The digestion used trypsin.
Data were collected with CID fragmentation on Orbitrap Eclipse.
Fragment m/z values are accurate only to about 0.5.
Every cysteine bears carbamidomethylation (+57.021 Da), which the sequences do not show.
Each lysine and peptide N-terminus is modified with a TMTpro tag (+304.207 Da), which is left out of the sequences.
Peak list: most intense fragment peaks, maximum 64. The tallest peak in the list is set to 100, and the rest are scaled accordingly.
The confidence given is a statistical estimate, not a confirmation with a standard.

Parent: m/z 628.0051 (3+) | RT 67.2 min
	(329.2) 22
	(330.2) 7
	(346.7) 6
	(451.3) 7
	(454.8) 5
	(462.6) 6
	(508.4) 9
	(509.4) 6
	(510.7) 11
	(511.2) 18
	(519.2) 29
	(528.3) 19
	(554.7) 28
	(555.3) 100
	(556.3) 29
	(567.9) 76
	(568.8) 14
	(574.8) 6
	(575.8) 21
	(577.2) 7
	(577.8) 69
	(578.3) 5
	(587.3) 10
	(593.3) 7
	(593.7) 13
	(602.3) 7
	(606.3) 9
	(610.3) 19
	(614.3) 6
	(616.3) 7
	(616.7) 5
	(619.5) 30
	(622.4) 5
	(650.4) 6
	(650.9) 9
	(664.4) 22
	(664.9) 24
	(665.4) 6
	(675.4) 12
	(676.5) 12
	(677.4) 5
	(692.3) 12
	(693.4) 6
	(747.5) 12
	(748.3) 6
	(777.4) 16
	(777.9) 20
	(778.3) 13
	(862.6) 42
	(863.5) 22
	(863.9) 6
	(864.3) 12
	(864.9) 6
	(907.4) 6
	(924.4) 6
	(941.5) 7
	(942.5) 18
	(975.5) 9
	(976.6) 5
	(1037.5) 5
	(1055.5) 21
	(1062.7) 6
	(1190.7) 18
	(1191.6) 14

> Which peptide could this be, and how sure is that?
LTLDDLSQHPEPGR
Posterior probability: 0.99

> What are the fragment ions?
329.2 [y3], 555.3 [y5], 692.3 [y6], 346.7 [y6++], 907.4 [y8], 511.2 [y9++], 567.9 [y10++], 747.5 [b4], 862.6 [b5], 975.5 [b6], 1062.7 [b7], 1190.7 [b8], 664.4 [b9++], 777.9 [b11++], 614.3 [b3-H2O], 556.3 [y5 M+1], 693.4 [y6 M+1], 748.3 [b4 M+1], 863.5 [b5 M+1], 976.6 [b6 M+1], 1191.6 [b8 M+1]

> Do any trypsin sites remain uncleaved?
None were missed.